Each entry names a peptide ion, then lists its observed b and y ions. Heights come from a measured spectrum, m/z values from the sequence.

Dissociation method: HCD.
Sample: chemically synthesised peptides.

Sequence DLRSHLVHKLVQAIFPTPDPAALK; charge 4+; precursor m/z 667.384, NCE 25
147.113 <7%> = y1
229.118 <9%> = b2
260.197 <2%> = y2
356.205 <15%> = y7^2
406.729 <3%> = y8^2
411.235 <2%> = b7^2
455.256 <86%> = y9^2
499.324 <20%> = y5
499.960 <23%> = b13^3
528.790 <56%> = y10^2
537.654 <72%> = b14^3
543.812 <2%> = b9^2
585.332 <5%> = y11^2
586.677 <100%> = b15^3
614.351 <2%> = y6
619.028 <9%> = b16^3
649.047 <3%> = y18^3
652.711 <13%> = b17^3
711.404 <56%> = y7
713.917 <5%> = b12^2
722.394 <3%> = b6
723.404 <5%> = b19^3
732.428 <11%> = y20^3
749.436 <25%> = b13^2
755.755 <12%> = b20^3
779.434 <3%> = b21^3
805.978 <90%> = b14^2
812.451 <14%> = y8
821.463 <7%> = b7
879.512 <85%> = b15^2
909.504 <99%> = y9
1056.572 <18%> = y10

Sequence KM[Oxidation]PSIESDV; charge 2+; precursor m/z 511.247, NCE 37
118.086 <100%> = y1
233.113 <67%> = y2
276.138 <48%> = b2
320.145 <5%> = y3
351.678 <2%> = b6^2
449.188 <2%> = y4
460.222 <33%> = b4
573.307 <55%> = b5
702.349 <20%> = b6
746.357 <2%> = y7
789.381 <6%> = b7
904.408 <14%> = b8

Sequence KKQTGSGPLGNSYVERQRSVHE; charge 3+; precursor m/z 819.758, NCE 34
129.102 <100%> = b2^2
148.060 <14%> = y1
257.197 <20%> = b2
285.119 <19%> = y2
385.256 <11%> = b3
456.244 <6%> = y7^2
471.220 <5%> = y4
486.303 <4%> = b4
695.347 <8%> = y11^2
752.369 <4%> = y12^2
755.379 <8%> = y6
780.879 <9%> = y13^2
885.948 <13%> = y15^2
911.481 <5%> = y7
914.458 <17%> = y16^2
915.977 <6%> = b17^2
957.974 <10%> = y17^2
986.485 <28%> = y18^2
1037.009 <45%> = y19^2
1101.038 <33%> = y20^2

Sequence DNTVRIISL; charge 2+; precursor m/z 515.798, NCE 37
132.102 <74%> = y1
219.134 <98%> = y2
230.077 <38%> = b2
293.651 <8%> = b5^2
331.125 <11%> = b3
332.218 <1%> = y3
430.193 <2%> = b4
586.294 <100%> = b5
601.403 <35%> = y5
699.378 <57%> = b6
700.472 <41%> = y6
801.519 <66%> = y7
812.462 <29%> = b7
899.495 <12%> = b8
915.562 <1%> = y8

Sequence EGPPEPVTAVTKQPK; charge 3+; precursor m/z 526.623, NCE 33
147.113 <5%> = y1
187.071 <6%> = b2
244.166 <21%> = y2
284.124 <1%> = b3
301.187 <4%> = y5^2
350.721 <6%> = y6^2
372.224 <6%> = y3
381.177 <1%> = b4
386.240 <5%> = y7^2
436.764 <13%> = y8^2
486.298 <4%> = y9^2
500.319 <7%> = y4
510.219 <2%> = b5
534.824 <100%> = y10^2
599.346 <7%> = y11^2
601.367 <26%> = y5
607.272 <1%> = b6
647.872 <46%> = y12^2
696.398 <14%> = y13^2
700.435 <16%> = y6
706.341 <1%> = b7
724.909 <1%> = y14^2
771.472 <13%> = y7
872.520 <29%> = y8
878.425 <1%> = b9
971.588 <4%> = y9
1068.641 <17%> = y10

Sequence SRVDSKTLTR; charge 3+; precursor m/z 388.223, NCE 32
175.119 <100%> = y1
244.140 <17%> = b2
276.167 <30%> = y2
343.209 <6%> = b3
389.251 <59%> = y3
458.236 <87%> = b4
490.298 <98%> = y4
545.268 <16%> = b5
673.363 <14%> = b6

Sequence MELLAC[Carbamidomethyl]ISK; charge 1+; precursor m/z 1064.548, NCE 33
147.113 <3%> = y1
234.145 <23%> = y2
261.090 <62%> = b2
347.229 <18%> = y3
374.174 <100%> = b3
487.258 <32%> = b4
507.260 <71%> = y4
558.296 <35%> = b5
578.297 <60%> = y5
691.381 <25%> = y6
718.326 <29%> = b6
804.465 <20%> = y7
831.410 <4%> = b7

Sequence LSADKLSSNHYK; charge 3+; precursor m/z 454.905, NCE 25
147.113 <2%> = y1
201.123 <8%> = b2
310.176 <3%> = y2
368.175 <1%> = y6^2
387.187 <1%> = b4
424.717 <1%> = y7^2
447.235 <1%> = y3
488.764 <6%> = y8^2
515.282 <3%> = b5
527.270 <2%> = b10^2
546.278 <6%> = y9^2
561.278 <2%> = y4
581.796 <38%> = y10^2
608.801 <1%> = b11^2
625.312 <100%> = y11^2
648.310 <3%> = y5
735.342 <9%> = y6
848.426 <6%> = y7
976.521 <1%> = y8

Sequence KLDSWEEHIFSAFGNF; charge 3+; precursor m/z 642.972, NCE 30
166.086 <100%> = y1
242.186 <5%> = b2
280.129 <13%> = y2
337.151 <5%> = y3
357.213 <6%> = b3
380.187 <1%> = b6^2
484.219 <2%> = y4
513.238 <40%> = b8^2
569.780 <35%> = b9^2
630.325 <2%> = b5
686.830 <41%> = b11^2
722.349 <79%> = b12^2
759.367 <4%> = b6
795.883 <30%> = b13^2
824.394 <30%> = b14^2
881.415 <23%> = b15^2
888.410 <7%> = b7
1025.469 <10%> = b8
1138.553 <9%> = b9
1285.621 <3%> = b10

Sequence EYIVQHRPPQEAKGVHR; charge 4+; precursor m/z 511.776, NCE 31
175.119 <8%> = y1
234.638 <3%> = y4^2
293.113 <6%> = b2
312.178 <4%> = y2
334.204 <8%> = y6^2
425.574 <4%> = y11^3
468.268 <9%> = y4
471.260 <15%> = y12^3
511.281 <100%> = y9^2
513.947 <20%> = y13^3
546.969 <37%> = y14^3
559.807 <6%> = y10^2
584.664 <34%> = y15^3
637.857 <4%> = y11^2
639.018 <5%> = y16^3
706.387 <17%> = y12^2
770.416 <12%> = y13^2

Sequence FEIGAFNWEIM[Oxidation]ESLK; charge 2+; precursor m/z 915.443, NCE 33
147.113 <12%> = y1
260.197 <6%> = y2
277.118 <100%> = b2
347.229 <8%> = y3
476.271 <16%> = y4
518.261 <6%> = b5
623.307 <20%> = y5
736.391 <16%> = y6
865.434 <25%> = y7
1051.513 <21%> = y8
1165.556 <19%> = y9
1312.624 <19%> = y10
1440.683 <20%> = y12
1553.767 <5%> = y13

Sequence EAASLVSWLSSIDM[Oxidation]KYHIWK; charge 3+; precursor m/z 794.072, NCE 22
147.113 <10%> = y1
201.087 <77%> = b2
272.124 <24%> = b3
333.192 <5%> = y2
359.156 <13%> = b4
472.240 <17%> = b5
571.309 <14%> = b6
658.341 <6%> = b7
712.356 <8%> = y11^2
768.898 <11%> = y12^2
861.937 <14%> = y13^2
905.453 <64%> = y14^2
954.987 <91%> = y15^2
1011.529 <33%> = y16^2
1055.046 <42%> = y17^2
1090.564 <100%> = y18^2